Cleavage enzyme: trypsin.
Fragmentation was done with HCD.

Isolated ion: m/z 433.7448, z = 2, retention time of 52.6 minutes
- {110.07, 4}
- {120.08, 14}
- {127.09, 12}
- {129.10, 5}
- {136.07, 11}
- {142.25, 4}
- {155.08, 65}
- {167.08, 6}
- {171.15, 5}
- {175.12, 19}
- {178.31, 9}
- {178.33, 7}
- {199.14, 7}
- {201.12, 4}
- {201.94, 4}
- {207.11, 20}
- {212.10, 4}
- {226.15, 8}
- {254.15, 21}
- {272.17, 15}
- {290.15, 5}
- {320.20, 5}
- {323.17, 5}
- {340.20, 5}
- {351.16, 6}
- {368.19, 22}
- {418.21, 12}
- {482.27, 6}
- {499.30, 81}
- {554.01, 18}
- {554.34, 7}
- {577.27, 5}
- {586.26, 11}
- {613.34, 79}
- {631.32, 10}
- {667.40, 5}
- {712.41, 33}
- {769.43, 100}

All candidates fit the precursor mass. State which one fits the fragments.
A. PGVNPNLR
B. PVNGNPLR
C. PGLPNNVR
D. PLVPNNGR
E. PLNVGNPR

A, sequence PGVNPNLR.

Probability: 99%
Ions assigned: {"a2": 127.09, "b2": 155.08, "y1": 175.12, "NP internal": 212.10, "a3": 226.15, "b3": 254.15, "a4": 340.20, "b4-NH3": 351.16, "b4": 368.19, "y4-NH3": 482.27, "y4": 499.30, "y5": 613.34, "y6": 712.41, "y7": 769.43}